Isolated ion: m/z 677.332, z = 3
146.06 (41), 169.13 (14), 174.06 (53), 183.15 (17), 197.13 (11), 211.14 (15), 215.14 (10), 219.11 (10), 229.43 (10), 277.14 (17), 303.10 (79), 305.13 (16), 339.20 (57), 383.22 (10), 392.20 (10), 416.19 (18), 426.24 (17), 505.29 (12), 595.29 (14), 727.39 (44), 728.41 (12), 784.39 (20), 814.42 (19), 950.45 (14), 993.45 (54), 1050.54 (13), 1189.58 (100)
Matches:
  (+42.01)-MELSPLQPVNENMLMNK (confidence 0.90)
Mods: acetylation on the N-terminus | Formula: C86H144N22O28S3 | Share of listed intensity explained: 72% | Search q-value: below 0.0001 | Species: Mus musculus | Observed mass: 2028.974 Da | Residues whose order the peaks leave open: S4-Q7, P8-V9, N10-M13, M15-K17
Fragment assignments:
m/z 1189.58: y10
m/z 303.10: b2
m/z 339.20: int(PLQ)
m/z 993.45: y8
m/z 174.06: b1
m/z 146.06: a1
m/z 416.19: b3
m/z 426.24: int(SPLQ)
m/z 183.15: int(PL-CO)
m/z 211.14: int(PL)
m/z 169.13: int(PV-CO)
m/z 595.29: y10++
m/z 505.29: y4
m/z 197.13: int(PV)
m/z 392.20: y3

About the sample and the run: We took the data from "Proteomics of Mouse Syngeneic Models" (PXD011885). The material is from Mus musculus. Peptides were generated by digestion with trypsin. Run on Q Exactive, fragmented with HCD.